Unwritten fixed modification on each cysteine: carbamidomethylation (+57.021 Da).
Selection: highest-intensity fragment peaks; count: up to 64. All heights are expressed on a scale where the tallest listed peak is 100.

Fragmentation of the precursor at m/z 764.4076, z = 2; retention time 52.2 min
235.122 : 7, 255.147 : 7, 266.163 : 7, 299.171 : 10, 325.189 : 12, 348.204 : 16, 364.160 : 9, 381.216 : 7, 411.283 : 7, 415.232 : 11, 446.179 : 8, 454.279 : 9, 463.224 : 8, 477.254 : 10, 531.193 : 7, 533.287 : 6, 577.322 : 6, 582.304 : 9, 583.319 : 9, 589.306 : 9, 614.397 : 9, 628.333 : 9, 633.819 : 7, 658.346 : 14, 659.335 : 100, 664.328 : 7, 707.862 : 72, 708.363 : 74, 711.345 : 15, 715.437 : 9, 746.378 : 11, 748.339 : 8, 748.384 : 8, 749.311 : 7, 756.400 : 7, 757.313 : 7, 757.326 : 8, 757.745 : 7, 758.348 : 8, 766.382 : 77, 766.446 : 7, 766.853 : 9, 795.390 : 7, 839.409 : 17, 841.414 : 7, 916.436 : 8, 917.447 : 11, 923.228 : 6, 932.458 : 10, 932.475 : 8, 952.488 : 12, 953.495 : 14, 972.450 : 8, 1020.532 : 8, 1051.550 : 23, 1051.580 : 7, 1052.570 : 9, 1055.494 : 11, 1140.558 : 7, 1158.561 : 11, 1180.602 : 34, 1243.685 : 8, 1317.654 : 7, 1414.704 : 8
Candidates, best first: {"IPHN[Deamidated]ILQEFYPR": 0.99}
Chemical formula: C72H106N18O19 | Calculated monoisotopic mass: 1526.7882 Da | Precursor error: +8.2 ppm | Cleavages seen: 8 of 11 | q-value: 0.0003 | Neutral mass: 1526.801 Da | Residues whose order the peaks leave open: F9-R12
Fragment matches:
235.122 : 7 (?), 255.147 : 7 (y2-NH3+), 266.163 : 7 (?), 299.171 : 10 (?), 325.189 : 12 (?), 348.204 : 16 (b3+), 364.160 : 9 (?), 381.216 : 7 (?), 411.283 : 7 (?), 415.232 : 11 (?), 446.179 : 8 (?), 454.279 : 9 (?), 463.224 : 8 (b4+), 477.254 : 10 (?), 531.193 : 7 (?), 533.287 : 6 (y8++), 577.322 : 6 (?), 582.304 : 9 (y4+), 583.319 : 9 (?), 589.306 : 9 (?), 614.397 : 9 (?), 628.333 : 9 (?), 633.819 : 7 (?), 658.346 : 14 (?), 659.335 : 100 (y10++), 664.328 : 7 (?), 707.862 : 72 (y11++), 708.363 : 74 (y11++ 13C), 711.345 : 15 (y5+), 715.437 : 9 (?), 746.378 : 11 (?), 748.339 : 8 (?), 748.384 : 8 (?), 749.311 : 7 (?), 756.400 : 7 (?), 757.313 : 7 (?), 757.326 : 8 (?), 757.745 : 7 (?), 758.348 : 8 (?), 766.382 : 77 (?), 766.446 : 7 (?), 766.853 : 9 (?), 795.390 : 7 (?), 839.409 : 17 (y6+), 841.414 : 7 (?), 916.436 : 8 (?), 917.447 : 11 (?), 923.228 : 6 (?), 932.458 : 10 (?), 932.475 : 8 (?), 952.488 : 12 (y7+), 953.495 : 14 (y7+ 13C), 972.450 : 8 (?), 1020.532 : 8 (?), 1051.550 : 23 (?), 1051.580 : 7 (?), 1052.570 : 9 (?), 1055.494 : 11 (?), 1140.558 : 7 (?), 1158.561 : 11 (?), 1180.602 : 34 (y9+), 1243.685 : 8 (?), 1317.654 : 7 (y10+), 1414.704 : 8 (y11+)

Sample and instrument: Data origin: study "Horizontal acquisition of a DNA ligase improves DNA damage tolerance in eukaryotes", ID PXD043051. The biological source of the sample is Adineta vaga. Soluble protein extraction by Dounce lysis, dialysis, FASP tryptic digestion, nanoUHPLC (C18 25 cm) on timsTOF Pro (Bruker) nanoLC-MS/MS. The sample: material: whole animal soluble protein extract. The enzyme used for digestion was trypsin. Measured on timsTOF Pro.